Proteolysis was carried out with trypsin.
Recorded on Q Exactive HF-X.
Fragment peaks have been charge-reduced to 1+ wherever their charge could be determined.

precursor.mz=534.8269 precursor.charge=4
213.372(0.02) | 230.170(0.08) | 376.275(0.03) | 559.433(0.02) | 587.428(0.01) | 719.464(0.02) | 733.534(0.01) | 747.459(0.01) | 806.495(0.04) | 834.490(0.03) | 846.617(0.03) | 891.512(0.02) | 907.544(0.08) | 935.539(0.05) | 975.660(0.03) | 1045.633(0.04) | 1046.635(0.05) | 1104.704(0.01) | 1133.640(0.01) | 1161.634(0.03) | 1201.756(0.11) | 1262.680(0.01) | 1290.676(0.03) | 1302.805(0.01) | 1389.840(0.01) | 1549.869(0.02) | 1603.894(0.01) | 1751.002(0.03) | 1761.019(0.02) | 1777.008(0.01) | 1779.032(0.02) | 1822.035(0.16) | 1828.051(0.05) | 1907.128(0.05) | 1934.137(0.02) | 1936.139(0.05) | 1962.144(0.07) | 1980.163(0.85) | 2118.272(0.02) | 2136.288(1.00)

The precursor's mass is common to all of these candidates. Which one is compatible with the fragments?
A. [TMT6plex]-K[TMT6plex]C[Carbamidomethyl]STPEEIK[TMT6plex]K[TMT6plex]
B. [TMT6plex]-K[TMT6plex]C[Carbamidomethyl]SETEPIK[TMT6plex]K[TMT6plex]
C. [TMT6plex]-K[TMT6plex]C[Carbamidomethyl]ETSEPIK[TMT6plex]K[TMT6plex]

[TMT6plex]-K[TMT6plex]C[Carbamidomethyl]STPEEIK[TMT6plex]K[TMT6plex], labeled A.

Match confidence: almost certain, 99%
Peak labels: whole tag (230.170), y1+ (376.275), a1+ (559.433), b1+ (587.428), a2+ (719.464), y2+ (733.534), b2+ (747.459), a3+ (806.495), b3+ (834.490), y3+ (846.617), a4+ (907.544), b4+ (935.539), y4+ (975.660), y5+ (1104.704), a6+ (1133.640), b6+ (1161.634), y6+ (1201.756), a7+ (1262.680), b7+ (1290.676), y7+ (1302.805), y8+ (1389.840), y9+ (1549.869), b9+ (1761.019), parent+ (2136.288)